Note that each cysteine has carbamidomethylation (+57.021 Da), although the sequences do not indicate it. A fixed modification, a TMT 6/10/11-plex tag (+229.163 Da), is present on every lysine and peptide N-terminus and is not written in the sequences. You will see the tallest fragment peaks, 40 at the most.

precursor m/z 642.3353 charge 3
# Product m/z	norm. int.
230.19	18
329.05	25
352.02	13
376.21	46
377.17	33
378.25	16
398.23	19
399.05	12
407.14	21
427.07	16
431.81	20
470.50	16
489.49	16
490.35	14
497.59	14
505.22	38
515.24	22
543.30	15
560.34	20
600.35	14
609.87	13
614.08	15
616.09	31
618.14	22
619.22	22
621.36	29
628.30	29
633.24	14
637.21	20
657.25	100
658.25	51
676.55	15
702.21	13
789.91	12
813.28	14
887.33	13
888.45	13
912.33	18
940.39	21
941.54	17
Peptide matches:
1) LTVGGPWGQS[Phospho]QEK, probability 99%
PTMs: phosphorylation on S10
Chemical formula: C77[13C]8H136N19[15N]2O27P
Monoisotopic mass: 1923.9861 Da
Error: -1.1 ppm
Intensity explained: 39%
Protein match: FYN-binding protein 1 (FYB1, O15117)
Location: 320-332
Protein's organism: Homo sapiens
Neutral mass: 1923.984 Da
Fragment matches: y(1) (376.21) | y(2) (505.22) | a(3) (515.24) | b(3) (543.30) | b(4) (600.35) | prec-H3PO4+++ (609.87) | y(3) (633.24) | b(5) (657.25) | b(5) isotope (658.25) | y(6)-H3PO4 (887.33) | b(7) (940.39)

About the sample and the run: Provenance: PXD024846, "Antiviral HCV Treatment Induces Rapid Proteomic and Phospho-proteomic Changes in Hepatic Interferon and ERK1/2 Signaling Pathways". Taxonomy: Homo sapiens. Experimental condition: material: liver biopsy; clinical group: chronic hepatitis C virus infection; treatment: before and after direct-acting antiviral therapy mixed in TMT plex. Instrument = Orbitrap Fusion. MS2 resolution: low (0.5 m/z tolerance).